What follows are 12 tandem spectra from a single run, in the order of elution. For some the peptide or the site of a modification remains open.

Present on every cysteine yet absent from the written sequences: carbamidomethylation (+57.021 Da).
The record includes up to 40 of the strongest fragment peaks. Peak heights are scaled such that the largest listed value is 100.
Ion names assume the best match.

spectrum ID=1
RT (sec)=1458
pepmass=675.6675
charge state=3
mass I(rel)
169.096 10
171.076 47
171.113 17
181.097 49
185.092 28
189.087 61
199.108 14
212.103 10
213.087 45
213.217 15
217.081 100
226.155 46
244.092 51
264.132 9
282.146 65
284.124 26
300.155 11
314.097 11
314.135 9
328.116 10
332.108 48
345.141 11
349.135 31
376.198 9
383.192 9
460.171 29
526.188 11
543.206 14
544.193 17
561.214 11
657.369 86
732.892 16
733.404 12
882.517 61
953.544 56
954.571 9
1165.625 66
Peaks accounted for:
376.198	y4
657.369	y7
882.517	y9
953.544	y10
1165.625	y12
732.892	y15++
217.081	b2
332.108	b3
460.171	b4
561.214	b5
314.097	b3-H2O
543.206	b5-H2O
544.193	b5-NH3
189.087	a2
169.096	internal AP
171.113	internal LG
181.097	internal TP-H2O
185.092	internal PD-CO
199.108	internal TP
213.087	internal PD
226.155	internal PK
244.092	internal DQ
282.146	internal TPT-H2O
284.124	internal PDA
300.155	internal TPT
314.135	internal TPD
345.141	internal DQT
Plausible peptides:
* TDDQTPTTPDAPKPALGGSR	very likely
Modified residues: none
Error: -0.2 ppm

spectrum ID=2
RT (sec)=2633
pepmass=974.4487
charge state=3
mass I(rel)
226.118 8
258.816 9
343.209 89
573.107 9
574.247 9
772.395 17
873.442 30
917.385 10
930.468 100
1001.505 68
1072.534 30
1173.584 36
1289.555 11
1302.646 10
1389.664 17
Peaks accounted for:
343.209	y3
772.395	y7
873.442	y8
930.468	y9
1001.505	y10
1072.534	y11
1173.584	y12
1389.664	y14
574.247	b5
917.385	b8
1289.555	b12
Plausible peptides:
* SDNKEN[Deamidated]EVTEAAAATSETAAGTTQAEPAR	likely
* SDN[Deamidated]KENEVTEAAAATSETAAGTTQAEPAR	long shot

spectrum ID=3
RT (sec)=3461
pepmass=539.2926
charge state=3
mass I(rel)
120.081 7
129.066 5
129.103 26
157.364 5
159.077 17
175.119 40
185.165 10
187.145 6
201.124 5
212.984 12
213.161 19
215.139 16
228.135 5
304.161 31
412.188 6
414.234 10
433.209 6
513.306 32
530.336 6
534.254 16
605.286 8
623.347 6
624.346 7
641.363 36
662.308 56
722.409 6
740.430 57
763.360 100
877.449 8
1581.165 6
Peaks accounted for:
175.119	y1
304.161	y2
433.209	y3
534.254	y4
605.286	y5
662.308	y6
763.360	y7
414.234	b4
513.306	b5
641.363	b6
740.430	b7
623.347	b6-H2O
624.346	b6-NH3
722.409	b7-H2O
129.066	internal GA
159.077	internal TG
185.165	internal LV-CO
187.145	internal IT-CO
213.161	internal LV
215.139	internal IT
228.135	internal VQ
Plausible peptides:
* KGDLVQVITGATQ[Deamidated]ER	near certain
Modified residues: deamidation on Q13
Error: -1.1 ppm

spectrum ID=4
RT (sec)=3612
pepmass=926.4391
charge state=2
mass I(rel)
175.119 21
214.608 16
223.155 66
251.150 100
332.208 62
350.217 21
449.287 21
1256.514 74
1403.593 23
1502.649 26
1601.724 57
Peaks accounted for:
175.119	y1
1256.514	y11
1403.593	y12
1502.649	y13
1601.724	y14
251.150	b2
350.217	b3
449.287	b4
332.208	b3-H2O
223.155	a2
Plausible peptides:
* HLVVFPMYTQN[Deamidated]GSSDR	likely
* HLVVFPMYTQ[Deamidated]NGSSDR	long shot

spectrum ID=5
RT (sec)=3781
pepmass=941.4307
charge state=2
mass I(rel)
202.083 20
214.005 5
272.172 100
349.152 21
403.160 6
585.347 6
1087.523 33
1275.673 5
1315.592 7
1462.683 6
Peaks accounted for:
272.172	y2
1087.523	y9
1315.592	y11
1462.683	y12
202.083	b2
349.152	b3
403.160	b4-NH3
Plausible peptides:
* SNFAFNNPAFQQ[Deamidated]QDPR	long shot
* SNFAFNNPAFQ[Deamidated]QQDPR	long shot
* SNFAFNNPAFQQQ[Deamidated]DPR	long shot

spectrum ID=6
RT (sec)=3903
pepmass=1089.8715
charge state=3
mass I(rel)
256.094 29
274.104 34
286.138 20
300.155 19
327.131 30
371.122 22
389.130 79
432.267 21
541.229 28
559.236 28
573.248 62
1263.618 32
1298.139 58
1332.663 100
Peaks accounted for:
432.267	y3
1332.663	y13
1298.139	y25++
300.155	b3
573.248	b6
256.094	internal DGT-H2O
274.104	internal DGT
286.138	internal IDG
389.130	internal DGTD
Plausible peptides:
* AIDGTDVPVVAQSICVHGDSPGSVAMAAETRR at M+1	toss-up

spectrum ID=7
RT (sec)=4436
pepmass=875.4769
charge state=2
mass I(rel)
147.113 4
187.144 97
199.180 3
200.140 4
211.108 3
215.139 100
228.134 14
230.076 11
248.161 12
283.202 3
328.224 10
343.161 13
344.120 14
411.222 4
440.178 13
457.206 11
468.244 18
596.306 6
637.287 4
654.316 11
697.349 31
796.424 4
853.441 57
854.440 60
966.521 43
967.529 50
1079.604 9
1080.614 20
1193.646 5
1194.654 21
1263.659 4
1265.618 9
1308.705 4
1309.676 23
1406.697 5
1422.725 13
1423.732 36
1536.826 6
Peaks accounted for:
147.113	y1
248.161	y2
411.222	y3
468.244	y4
596.306	y5
697.349	y6
796.424	y7
853.441	y8
966.521	y9
1079.604	y10
1193.646	y11
1422.725	y13
215.139	b2
328.224	b3
654.316	b6-NH3
187.144	a2
200.140	internal NI-CO
228.134	internal NI
230.076	internal N[Deamidated]N
343.161	internal IN[Deamidated]N
344.120	internal N[Deamidated]NN
457.206	internal IN[Deamidated]NN
854.440	y8 isotope
967.529	y9 isotope
Plausible peptides:
* TLIN[Deamidated]NNIIGVTQGYTK	toss-up
* TLINNN[Deamidated]IIGVTQGYTK	long shot
* TLINN[Deamidated]NIIGVTQGYTK	long shot

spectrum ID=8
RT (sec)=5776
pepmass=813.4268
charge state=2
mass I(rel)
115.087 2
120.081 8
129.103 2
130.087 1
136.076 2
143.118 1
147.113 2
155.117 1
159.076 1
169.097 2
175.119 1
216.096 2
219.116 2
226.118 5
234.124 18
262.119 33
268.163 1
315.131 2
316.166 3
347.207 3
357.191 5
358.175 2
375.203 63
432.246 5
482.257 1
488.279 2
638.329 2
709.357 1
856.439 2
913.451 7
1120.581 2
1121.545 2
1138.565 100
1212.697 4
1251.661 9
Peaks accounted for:
175.119	y1
638.329	y5
709.357	y6
856.439	y7
913.451	y8
1138.565	y10
1251.661	y11
262.119	b2
375.203	b3
488.279	b4
1121.545	y10-NH3
357.191	b3-H2O
358.175	b3-NH3
234.124	a2
347.207	a3
226.118	internal PQ
120.081	imm(F)
Plausible peptides:
* NFLIPQGFATAW[Trp->Kynurenin]TR	very likely
Modified residues: oxidation to kynurenine on W12
Error: +1.8 ppm

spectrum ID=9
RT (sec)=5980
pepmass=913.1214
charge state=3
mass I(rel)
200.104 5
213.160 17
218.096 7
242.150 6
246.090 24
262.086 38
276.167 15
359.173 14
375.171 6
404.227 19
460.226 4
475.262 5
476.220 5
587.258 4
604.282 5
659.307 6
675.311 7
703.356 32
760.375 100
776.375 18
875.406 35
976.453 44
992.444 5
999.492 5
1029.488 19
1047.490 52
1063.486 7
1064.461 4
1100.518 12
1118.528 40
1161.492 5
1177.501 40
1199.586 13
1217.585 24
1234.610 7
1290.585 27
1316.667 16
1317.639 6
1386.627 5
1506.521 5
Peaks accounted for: none
Plausible peptides: no reliable match

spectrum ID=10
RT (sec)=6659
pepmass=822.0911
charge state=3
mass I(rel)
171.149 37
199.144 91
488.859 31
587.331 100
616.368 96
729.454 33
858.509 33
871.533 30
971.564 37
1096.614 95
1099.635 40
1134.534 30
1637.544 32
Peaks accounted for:
616.368	y6
729.454	y7
858.509	y8
971.564	y9
1099.635	y11
199.144	b2
1134.534	b11
171.149	a2
Plausible peptides:
* VVMTGAM[Oxidation]TPTEVMGALELGVDVVK at M+1	toss-up
* VVMTGAMTPTEVM[Oxidation]GALELGVDVVK at M+1	long shot
* VVM[Oxidation]TGAMTPTEVMGALELGVDVVK at M+1	long shot

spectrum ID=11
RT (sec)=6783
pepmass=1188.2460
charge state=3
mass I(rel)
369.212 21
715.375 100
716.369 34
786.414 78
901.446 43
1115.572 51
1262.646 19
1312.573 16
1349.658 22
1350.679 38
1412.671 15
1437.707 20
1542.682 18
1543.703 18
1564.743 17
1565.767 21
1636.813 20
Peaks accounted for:
715.375	y7
786.414	y8
901.446	y9
1115.572	y11
1262.646	y12
1636.813	y35++
369.212	internal PTVA
Plausible peptides:
* GTESGLTGGGGYAAFVMPTVAGGASTFTLDAPAGSLDR at M+3	toss-up

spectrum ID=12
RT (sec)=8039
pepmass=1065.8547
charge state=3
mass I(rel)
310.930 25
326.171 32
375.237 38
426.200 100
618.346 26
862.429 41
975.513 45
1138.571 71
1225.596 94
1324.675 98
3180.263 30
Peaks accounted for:
375.237	y3
618.346	y6
862.429	y8
975.513	y9
1138.571	y10
1225.596	y11
1324.675	y12
326.171	internal PDL
Plausible peptides:
* NPDLPVTENDSTELETIVSYIEDSGVTVR at M+3	likely
* NPDLPVTEN[Deamidated]DSTELETIVSYIEDSGVTVR at M+2	long shot
* N[Deamidated]PDLPVTENDSTELETIVSYIEDSGVTVR at M+2	long shot

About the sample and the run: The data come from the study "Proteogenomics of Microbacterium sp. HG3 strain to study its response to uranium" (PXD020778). Sample origin: Microbacterium sp. The study examines the proteome of Microbacterium sp. HG3 exposed to 10 µM uranyl nitrate compared with unexposed control cultures. Samples were taken 30 min, 4 h and 24 h after exposure, and spectra were searched against a protein database derived from the strain's complete genome. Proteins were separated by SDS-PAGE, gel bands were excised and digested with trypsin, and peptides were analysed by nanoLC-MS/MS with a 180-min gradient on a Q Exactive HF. Experimental condition: strain: HG3. Proteins were digested with trypsin. The experiment used Q Exactive HF as its mass spectrometer.